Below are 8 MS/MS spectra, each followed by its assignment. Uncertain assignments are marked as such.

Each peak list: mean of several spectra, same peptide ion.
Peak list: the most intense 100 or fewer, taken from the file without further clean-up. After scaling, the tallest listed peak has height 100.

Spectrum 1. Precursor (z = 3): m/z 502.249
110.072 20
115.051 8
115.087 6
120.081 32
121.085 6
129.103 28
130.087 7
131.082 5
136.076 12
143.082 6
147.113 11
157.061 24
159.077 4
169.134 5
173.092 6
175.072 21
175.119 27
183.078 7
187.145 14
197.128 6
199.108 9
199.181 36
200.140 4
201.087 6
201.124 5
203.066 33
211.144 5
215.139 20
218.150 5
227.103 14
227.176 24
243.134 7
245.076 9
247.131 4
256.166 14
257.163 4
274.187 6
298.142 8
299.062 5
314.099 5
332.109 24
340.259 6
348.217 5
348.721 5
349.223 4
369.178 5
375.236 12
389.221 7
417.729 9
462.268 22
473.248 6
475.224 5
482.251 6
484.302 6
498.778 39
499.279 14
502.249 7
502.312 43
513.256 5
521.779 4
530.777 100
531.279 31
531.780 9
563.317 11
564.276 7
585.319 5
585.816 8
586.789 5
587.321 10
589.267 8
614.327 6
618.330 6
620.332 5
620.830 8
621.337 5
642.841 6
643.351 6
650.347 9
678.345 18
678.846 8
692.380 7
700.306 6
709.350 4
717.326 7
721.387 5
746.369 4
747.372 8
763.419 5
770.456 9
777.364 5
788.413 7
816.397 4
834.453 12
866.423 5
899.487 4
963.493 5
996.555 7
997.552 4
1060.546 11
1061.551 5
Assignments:
- 175.12: y1
- 564.28: y4
- 692.38: y5
- 763.42: y6
- 834.45: y7
- 417.73: y7^2+
- 963.49: y8
- 482.25: y8^2+
- 1060.55: y9
- 530.78: y9^2+
- 587.32: y10^2+
- 709.35: y12^2+
- 203.07: b2
- 332.11: b3
- 770.46: y7-CH4SO
- 899.49: y8-CH4SO
- 473.25: y8-H2O^2+
- 996.56: y9-CH4SO
- 498.78: y9-CH4SO^2+
- 642.84: y11-H2O^2+
- 314.10: b3-H2O
- 175.07: a2
- 502.25: p^3+
- 298.14: internal PEA
- 369.18: internal PEAA
- 499.28: y9-CH4SO^2+ iso1
- 531.28: y9^2+ iso1
- 531.78: y9^2+ iso2
- 643.35: y11-H2O^2+ iso1
- 997.55: y9-CH4SO iso1
- 1061.55: y9 iso1
Proposed peptide: SDEIPEAAKEIM[Oxidation]R (99%)
Formula: C62H105N17O24S | Explained intensity: 40% | Cleavages seen: 10 of 12 | Taxon: Escherichia coli | Residues whose order the peaks leave open: E10-M12

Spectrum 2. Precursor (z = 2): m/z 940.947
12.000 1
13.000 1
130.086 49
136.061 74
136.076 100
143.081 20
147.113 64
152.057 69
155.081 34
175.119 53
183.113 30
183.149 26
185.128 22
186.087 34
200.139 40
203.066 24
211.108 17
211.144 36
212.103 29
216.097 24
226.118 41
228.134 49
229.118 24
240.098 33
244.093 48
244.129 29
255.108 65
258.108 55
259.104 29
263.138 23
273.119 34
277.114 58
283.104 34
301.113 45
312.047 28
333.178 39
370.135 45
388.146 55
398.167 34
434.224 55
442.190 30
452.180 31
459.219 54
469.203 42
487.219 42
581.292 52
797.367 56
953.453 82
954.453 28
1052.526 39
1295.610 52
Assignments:
- 147.11: y1
- 333.18: y3
- 434.22: y4
- 581.29: y5
- 797.37: y7
- 953.45: y9
- 1052.53: y10
- 1295.61: y12
- 203.07: b2
- 388.15: b4
- 487.22: b5
- 130.09: y1-NH3
- 244.13: y2-H2O
- 370.14: b4-H2O
- 469.20: b5-H2O
- 459.22: a5
- 301.11: internal N[Deamidated]GQ
- 954.45: y9 iso1
Proposed peptide: SN[Deamidated]GQVVDQVGVTDFTADK (99%)
Formula: C79H125N21O32 | Explained intensity: 41% | Cleavages seen: 11 of 17 | Residues whose order the peaks leave open: S1-N2, G3-Q4, D7-Q8, G10-V11, T12-D13, A16-D17

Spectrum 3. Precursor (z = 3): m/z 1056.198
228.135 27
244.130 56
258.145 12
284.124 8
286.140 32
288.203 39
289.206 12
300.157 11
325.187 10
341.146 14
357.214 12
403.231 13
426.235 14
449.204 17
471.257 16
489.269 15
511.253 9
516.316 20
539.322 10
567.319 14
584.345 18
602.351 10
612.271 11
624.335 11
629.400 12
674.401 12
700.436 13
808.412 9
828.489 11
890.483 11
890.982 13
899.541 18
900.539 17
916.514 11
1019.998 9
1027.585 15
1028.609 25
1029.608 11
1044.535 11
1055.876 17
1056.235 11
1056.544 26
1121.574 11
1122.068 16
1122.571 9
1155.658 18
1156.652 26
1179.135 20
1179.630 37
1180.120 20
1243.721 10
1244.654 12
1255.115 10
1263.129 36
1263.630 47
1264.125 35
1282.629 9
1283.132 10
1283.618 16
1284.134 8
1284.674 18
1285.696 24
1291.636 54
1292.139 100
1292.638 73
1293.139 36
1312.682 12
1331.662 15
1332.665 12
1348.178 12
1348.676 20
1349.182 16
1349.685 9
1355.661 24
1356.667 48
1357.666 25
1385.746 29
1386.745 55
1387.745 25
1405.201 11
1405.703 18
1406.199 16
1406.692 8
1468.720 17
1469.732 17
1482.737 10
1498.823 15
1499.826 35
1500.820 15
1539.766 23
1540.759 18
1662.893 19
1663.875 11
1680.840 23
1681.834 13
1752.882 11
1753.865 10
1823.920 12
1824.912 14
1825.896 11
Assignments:
- 489.27: y4
- 602.35: y5
- 1044.54: y8
- 1244.65: y10
- 1331.66: y11
- 1468.72: y12
- 1539.77: y13
- 1752.88: y15
- 1823.92: y16
- 1121.57: y20^2+
- 1263.13: y23^2+
- 1291.64: y24^2+
- 1348.18: y25^2+
- 244.13: b3
- 357.21: b4
- 258.15: y2-H2O
- 471.26: y4-H2O
- 584.35: y5-H2O
- 1282.63: y24-H2O^2+
- 567.32: b6-H2O
- 624.34: b7-H2O
- 1680.84: b18-H2O
- 284.12: internal PAD
- 286.14: internal N[Deamidated]LG
- 341.15: internal GPAD
- 403.23: internal AFLA
- 1122.07: y20^2+ iso1
- 1122.57: y20^2+ iso2
- 1263.63: y23^2+ iso1
- 1264.13: y23^2+ iso2
- 1283.13: y24-H2O^2+ iso1
- 1283.62: y24-H2O^2+ iso2
- 1284.13: y24-H2O^2+ iso3
- 1292.14: y24^2+ iso1
- 1292.64: y24^2+ iso2
- 1293.14: y24^2+ iso3
- 1332.67: y11 iso1
- 1348.68: y25^2+ iso1
- 1349.18: y25^2+ iso2
- 1349.69: y25^2+ iso3
- 1469.73: y12 iso1
- 1540.76: y13 iso1
- 1681.83: b18-H2O iso1
- 1753.87: y15 iso1
- 1824.91: y16 iso1
- 1825.90: y16 iso2
Proposed peptide: SGVIN[Deamidated]LGPADSAFLANVAHSAEQWQLNVEK (95%)
Formula: C140H216N38O46 | Explained intensity: 50% | Cleavages seen: 15 of 29 | Residues whose order the peaks leave open: S1-V3, P8-D10, S11-L14, N16-V17, A21-E22, Q23-Q25, N27-K30

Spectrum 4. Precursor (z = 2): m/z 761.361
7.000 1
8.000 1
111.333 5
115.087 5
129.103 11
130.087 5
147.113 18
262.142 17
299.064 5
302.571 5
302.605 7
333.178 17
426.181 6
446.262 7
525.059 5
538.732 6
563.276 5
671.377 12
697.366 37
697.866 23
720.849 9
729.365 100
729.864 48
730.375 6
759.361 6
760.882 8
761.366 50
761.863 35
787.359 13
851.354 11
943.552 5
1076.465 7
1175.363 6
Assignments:
- 147.11: y1
- 262.14: y2
- 333.18: y3
- 446.26: y4
- 671.38: y6
- 851.35: b7
- 426.18: b7^2+
- 1076.47: b9
- 538.73: b9^2+
- 129.10: y1-H2O
- 130.09: y1-NH3
- 787.36: b7-CH4SO
- 729.37: p-CH4SO^2+
- 761.37: p^2+
- 729.86: p-CH4SO^2+ iso1
- 730.38: p-CH4SO^2+ iso2
- 761.86: p^2+ iso1
Proposed peptide: RTGNM[Oxidation]M[Oxidation]QPQLADK (90%)
Formula: C60H104N20O22S2 | Explained intensity: 74% | Cleavages seen: 5 of 12 | Taxon: Escherichia coli | Residues whose order the peaks leave open: R1-Q7, P8-Q9

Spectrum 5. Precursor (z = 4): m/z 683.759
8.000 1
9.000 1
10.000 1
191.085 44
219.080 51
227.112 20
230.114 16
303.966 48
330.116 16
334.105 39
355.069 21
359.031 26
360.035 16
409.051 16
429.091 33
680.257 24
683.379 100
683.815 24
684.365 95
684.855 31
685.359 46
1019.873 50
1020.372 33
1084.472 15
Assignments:
- 227.11: y2
- 1019.87: y19^2+
- 680.26: y19^3+
- 219.08: b2
- 334.11: b3
- 191.09: a2
- 230.11: internal TQ
- 1020.37: y19^2+ iso1
Proposed peptide: SMDMTQPEGEHSAHEGMEGMDMSHA (60%); something else (40%)

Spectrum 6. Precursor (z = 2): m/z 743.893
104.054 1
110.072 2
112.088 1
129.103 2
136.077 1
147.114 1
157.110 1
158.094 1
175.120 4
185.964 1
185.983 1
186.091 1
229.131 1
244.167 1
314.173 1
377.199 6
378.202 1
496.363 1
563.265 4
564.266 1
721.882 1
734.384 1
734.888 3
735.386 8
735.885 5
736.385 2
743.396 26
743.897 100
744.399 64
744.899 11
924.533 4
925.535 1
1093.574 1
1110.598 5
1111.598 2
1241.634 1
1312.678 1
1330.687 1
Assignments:
- 175.12: y1
- 377.20: y3
- 563.27: y5
- 1330.69: y12
- 496.36: b4
- 924.53: b8
- 1110.60: b10
- 1241.63: b11
- 1312.68: b12
- 157.11: y1-H2O
- 158.09: y1-NH3
- 229.13: y2-NH3
- 1093.57: b10-NH3
- 734.89: p-H2O^2+
- 735.39: p-NH3^2+
- 743.90: p^2+
- 186.09: internal QG
- 104.05: imm M
- 112.09: imm R-NH3
- 378.20: y3 iso1
- 564.27: y5 iso1
- 735.89: p-NH3^2+ iso1
- 736.39: p-NH3^2+ iso2
- 744.40: p^2+ iso1
- 744.90: p^2+ iso2
- 925.54: b8 iso1
- 1111.60: b10 iso1
Proposed peptide: RLLIQQGDADMAR (99%)
Formula: C61H107N21O20S | Explained intensity: 86% | Cleavages seen: 6 of 12 | Residues whose order the peaks leave open: Q5-D8, A9-D10

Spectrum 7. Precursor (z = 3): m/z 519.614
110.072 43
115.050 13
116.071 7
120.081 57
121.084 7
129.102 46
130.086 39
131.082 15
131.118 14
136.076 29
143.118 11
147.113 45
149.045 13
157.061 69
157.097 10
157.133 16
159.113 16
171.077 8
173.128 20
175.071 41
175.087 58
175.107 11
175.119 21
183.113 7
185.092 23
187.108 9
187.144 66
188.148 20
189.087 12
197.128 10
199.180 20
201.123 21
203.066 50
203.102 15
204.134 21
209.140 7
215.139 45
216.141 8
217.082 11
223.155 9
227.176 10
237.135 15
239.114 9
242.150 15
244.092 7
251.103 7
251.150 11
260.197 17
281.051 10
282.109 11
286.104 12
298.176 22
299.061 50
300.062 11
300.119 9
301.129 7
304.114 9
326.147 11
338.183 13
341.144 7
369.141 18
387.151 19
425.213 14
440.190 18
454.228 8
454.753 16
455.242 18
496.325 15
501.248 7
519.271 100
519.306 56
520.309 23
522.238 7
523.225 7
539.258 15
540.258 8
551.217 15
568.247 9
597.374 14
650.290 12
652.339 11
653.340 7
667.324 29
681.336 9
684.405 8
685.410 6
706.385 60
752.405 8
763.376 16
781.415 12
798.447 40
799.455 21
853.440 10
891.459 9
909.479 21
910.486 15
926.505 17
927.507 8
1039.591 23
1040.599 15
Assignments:
- 147.11: y1
- 260.20: y2
- 496.33: y4
- 597.37: y5
- 684.41: y6
- 798.45: y7
- 926.51: y8
- 1039.59: y9
- 203.07: b2
- 304.11: b3
- 129.10: y1-H2O
- 130.09: y1-NH3
- 781.42: y7-NH3
- 909.48: y8-NH3
- 454.75: y8-H2O^2+
- 455.24: y8-NH3^2+
- 286.10: b3-H2O
- 387.15: b4-H2O
- 175.07: a2
- 326.15: internal STH
- 338.18: internal THV
- 425.21: internal STHV
- 440.19: internal NSTH
- 110.07: imm H
- 685.41: y6 iso1
- 799.46: y7 iso1
- 910.49: y8-NH3 iso1
- 927.51: y8 iso1
- 1040.60: y9 iso1
Proposed peptide: SDTTILQNSTHVIK (99%)
Formula: C66H113N19O24 | Explained intensity: 32% | Cleavages seen: 10 of 13 | Taxon: Escherichia coli | Residues whose order the peaks leave open: S1-D2, T4-I5, H11-V12

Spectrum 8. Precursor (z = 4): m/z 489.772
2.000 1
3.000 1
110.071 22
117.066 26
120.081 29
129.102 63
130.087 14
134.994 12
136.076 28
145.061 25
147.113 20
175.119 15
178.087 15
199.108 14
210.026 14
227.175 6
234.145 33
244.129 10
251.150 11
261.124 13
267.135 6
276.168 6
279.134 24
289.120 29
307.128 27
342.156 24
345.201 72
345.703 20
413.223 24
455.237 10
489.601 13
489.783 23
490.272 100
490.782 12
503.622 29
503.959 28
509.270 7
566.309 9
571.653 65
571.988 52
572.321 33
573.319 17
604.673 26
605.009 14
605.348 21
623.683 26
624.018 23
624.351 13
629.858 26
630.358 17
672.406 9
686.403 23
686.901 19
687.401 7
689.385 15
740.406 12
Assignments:
- 147.11: y1
- 234.15: y2
- 345.20: y6^2+
- 509.27: y9^2+
- 629.86: y11^2+
- 686.40: y12^2+
- 503.62: y13^3+
- 571.65: y15^3+
- 604.67: y16^3+
- 623.68: y17^3+
- 145.06: b2
- 244.13: b3
- 129.10: y1-H2O
- 130.09: y1-NH3
- 117.07: a2
- 227.18: internal IL
- 251.15: internal HI
- 342.16: internal GFH
- 455.24: internal GFHI
- 110.07: imm H
- 120.08: imm F
- 345.70: y6^2+ iso1
- 503.96: y13^3+ iso1
- 571.99: y15^3+ iso1
- 572.32: y15^3+ iso2
- 605.01: y16^3+ iso1
- 605.35: y16^3+ iso2
- 624.02: y17^3+ iso1
- 624.35: y17^3+ iso2
- 630.36: y11^2+ iso1
- 686.90: y12^2+ iso1
- 687.40: y12^2+ iso2
Proposed peptide: SGVGFHILKVNDLRGESK (99%)
Formula: C86H142N26O26 | Explained intensity: 65% | Cleavages seen: 10 of 17 | Taxon: Escherichia coli | Residues whose order the peaks leave open: G4-F5, L8-K9, V10-D12, L13-E16

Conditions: Sampled organism(s): Escherichia coli. For these spectra the fragmentation method was HCD.